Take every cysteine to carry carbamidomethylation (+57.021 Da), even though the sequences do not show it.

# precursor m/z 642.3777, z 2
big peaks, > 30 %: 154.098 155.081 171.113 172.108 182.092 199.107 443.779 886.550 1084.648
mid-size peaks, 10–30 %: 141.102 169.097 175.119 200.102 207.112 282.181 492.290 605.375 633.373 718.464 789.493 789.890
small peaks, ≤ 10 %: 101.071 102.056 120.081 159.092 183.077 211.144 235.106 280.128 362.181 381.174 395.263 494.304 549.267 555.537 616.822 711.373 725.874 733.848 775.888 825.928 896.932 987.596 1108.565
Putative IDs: {"QAPTPALLGFLR": "confident"}
Modifications: none; Elemental formula: C60H98N16O15; Calculated mass: 1282.7398 Da; Share of listed intensity explained: 80%; Bonds covered: 8 of 11; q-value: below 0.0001; Protein: DUF2059 domain-containing protein (CCNA_02944, A0A0H3CB21); Position in protein: 106-117; Species: Caulobacter vibrioides; Residues whose order the peaks leave open: Q1-A2, G9-L11
Peaks accounted for:
101.071 a1
120.081 imm. F
141.102 AP-28 internal
169.097 AP internal
171.113 LG internal
172.108 a2
175.119 y1
182.092 b2-18
183.077 b2-17
199.107 PT internal
200.102 b2
280.128 b3-17
282.181 PAL internal
381.174 b4-17
395.263 PALL internal
443.779 y8^2
492.290 y4
494.304 y9^2
549.267 b6-17
605.375 y5
633.373 precursor-18^2
718.464 y6
789.493 y7
886.550 y8
987.596 y9
1084.648 y10

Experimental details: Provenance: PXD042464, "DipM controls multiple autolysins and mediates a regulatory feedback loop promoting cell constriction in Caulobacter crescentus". Species of origin: Caulobacter vibrioides. Formaldehyde-crosslinked cells grown in M2G with xylose were lysed (French press, Triton X-100), anti-FLAG magnetic bead pull-down, on-bead trypsin digestion, C18 cleanup, LC-MS/MS on Q Exactive Plus. The sample: strain: NA1000 derivative; material: cells; extract: anti-FLAG co-immunoprecipitation after formaldehyde crosslinking. Proteins were subjected to digestion with trypsin. Peptides were fragmented with HCD and the spectra were recorded on Q Exactive Plus.